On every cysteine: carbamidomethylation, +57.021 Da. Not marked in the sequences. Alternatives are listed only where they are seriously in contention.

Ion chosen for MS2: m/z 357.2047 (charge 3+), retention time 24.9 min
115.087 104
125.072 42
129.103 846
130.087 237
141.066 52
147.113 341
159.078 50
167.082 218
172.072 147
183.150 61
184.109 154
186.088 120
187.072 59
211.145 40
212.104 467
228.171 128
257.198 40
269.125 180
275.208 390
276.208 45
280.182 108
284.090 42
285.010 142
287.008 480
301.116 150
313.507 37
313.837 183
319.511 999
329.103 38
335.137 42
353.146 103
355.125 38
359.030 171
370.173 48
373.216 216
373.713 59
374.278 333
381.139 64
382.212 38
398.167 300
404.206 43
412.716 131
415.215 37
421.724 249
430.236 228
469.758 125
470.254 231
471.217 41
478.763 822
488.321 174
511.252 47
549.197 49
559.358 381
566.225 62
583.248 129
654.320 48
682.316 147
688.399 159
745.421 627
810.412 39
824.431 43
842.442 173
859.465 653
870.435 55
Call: IPNGEANVKK (high)
Modifications: none
Molecular formula: C46H80N14O15
Theoretical neutral mass: 1068.5928 Da
Cleavages seen: 9 of 9
Species: Homo sapiens
Measured neutral mass: 1068.592 Da
Assignments:
129.103,y1-H2O
130.087,y1-NH3
147.113,y1
159.078,internal-GE-CO
172.072,internal-NG
183.150,a2
184.109,internal-PN-CO
186.088,internal-AN
187.072,internal-GE
211.145,b2
212.104,internal-PN
228.171,internal-VK
257.198,y2-H2O
269.125,internal-PNG
275.208,y2
280.182,y5^2
301.116,internal-NGE
319.511,y9^3
373.216,y7^2
374.278,y3
382.212,b4
398.167,internal-PNGE
421.724,y8-NH3^2
430.236,y8^2
469.758,y9-H2O^2
470.254,y9-NH3^2
478.763,y9^2
488.321,y4
511.252,b5
559.358,y5
583.248,internal-PNGEAN
688.399,y6
745.421,y7
842.442,y8-NH3
859.465,y8

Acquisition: The sample was obtained from Homo sapiens. Digestion: trypsin. The technique used to fragment the peptides was HCD.